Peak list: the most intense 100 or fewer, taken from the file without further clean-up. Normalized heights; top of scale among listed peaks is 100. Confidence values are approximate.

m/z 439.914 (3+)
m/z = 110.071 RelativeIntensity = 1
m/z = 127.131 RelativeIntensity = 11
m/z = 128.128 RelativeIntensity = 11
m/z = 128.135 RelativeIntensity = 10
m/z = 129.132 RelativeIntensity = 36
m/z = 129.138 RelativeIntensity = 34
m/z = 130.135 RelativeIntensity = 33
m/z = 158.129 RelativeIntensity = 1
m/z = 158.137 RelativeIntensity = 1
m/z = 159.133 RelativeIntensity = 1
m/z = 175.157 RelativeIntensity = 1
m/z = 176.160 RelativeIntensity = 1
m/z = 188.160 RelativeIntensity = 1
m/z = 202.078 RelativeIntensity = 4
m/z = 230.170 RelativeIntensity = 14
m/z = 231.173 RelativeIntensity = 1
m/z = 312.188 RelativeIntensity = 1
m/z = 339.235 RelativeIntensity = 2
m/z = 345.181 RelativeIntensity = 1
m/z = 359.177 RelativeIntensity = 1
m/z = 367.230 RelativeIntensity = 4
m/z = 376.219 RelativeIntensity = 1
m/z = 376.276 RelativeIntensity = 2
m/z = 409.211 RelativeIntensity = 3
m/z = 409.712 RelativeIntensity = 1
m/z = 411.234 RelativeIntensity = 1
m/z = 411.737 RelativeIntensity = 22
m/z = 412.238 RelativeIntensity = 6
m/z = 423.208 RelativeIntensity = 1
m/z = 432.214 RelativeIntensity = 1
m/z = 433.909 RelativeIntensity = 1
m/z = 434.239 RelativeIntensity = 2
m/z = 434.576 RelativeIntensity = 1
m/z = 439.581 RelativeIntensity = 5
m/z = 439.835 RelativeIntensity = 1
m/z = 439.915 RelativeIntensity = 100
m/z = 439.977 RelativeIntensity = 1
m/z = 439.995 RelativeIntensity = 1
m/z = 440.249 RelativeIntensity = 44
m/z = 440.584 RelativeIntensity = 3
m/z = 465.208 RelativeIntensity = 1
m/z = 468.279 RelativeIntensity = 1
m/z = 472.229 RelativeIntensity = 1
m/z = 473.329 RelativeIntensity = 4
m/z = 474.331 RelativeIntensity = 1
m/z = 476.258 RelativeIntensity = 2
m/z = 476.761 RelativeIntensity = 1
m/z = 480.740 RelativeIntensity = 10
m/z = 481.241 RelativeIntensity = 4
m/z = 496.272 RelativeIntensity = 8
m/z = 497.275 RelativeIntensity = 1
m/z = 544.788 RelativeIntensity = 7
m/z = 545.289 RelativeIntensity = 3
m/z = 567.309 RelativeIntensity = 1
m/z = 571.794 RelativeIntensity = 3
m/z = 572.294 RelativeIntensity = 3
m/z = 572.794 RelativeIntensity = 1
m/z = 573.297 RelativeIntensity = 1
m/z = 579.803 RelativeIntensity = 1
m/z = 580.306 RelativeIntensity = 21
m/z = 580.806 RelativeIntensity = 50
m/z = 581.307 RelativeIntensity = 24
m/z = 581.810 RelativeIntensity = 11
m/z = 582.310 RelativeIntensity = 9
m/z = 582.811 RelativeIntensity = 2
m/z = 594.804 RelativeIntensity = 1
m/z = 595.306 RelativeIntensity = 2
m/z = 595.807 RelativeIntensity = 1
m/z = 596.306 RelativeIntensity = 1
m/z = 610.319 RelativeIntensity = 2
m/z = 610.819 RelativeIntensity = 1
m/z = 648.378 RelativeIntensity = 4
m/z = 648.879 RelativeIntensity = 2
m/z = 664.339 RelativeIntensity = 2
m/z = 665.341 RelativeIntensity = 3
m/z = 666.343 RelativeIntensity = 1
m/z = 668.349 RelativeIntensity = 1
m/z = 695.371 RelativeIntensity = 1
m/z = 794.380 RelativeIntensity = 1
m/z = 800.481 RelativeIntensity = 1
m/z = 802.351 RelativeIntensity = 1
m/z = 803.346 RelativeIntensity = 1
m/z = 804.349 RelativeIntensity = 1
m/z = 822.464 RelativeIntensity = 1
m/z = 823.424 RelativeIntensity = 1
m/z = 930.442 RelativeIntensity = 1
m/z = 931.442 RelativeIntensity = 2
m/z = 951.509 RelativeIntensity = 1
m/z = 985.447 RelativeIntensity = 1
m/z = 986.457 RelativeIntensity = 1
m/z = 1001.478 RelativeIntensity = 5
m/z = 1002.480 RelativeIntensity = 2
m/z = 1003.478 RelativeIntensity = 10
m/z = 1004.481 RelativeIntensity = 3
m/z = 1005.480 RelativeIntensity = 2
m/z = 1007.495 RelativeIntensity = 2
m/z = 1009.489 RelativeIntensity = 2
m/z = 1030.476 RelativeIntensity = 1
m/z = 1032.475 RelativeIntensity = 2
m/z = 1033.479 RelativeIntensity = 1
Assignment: no peptide assigned
Measured neutral mass: 1316.720 Da

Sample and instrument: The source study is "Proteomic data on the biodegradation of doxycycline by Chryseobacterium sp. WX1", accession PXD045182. The sample was obtained from Chryseobacterium sp. P567. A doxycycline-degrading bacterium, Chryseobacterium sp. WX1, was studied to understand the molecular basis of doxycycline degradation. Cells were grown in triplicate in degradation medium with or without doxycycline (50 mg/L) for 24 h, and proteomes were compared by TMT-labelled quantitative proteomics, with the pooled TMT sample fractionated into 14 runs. Recorded for this sample: strain: WX1; material: cells; time: 24 h; medium: doxycycline degradation medium. Proteolysis was carried out with trypsin. Recorded with HCD fragmentation (instrument: Orbitrap Exploris 480).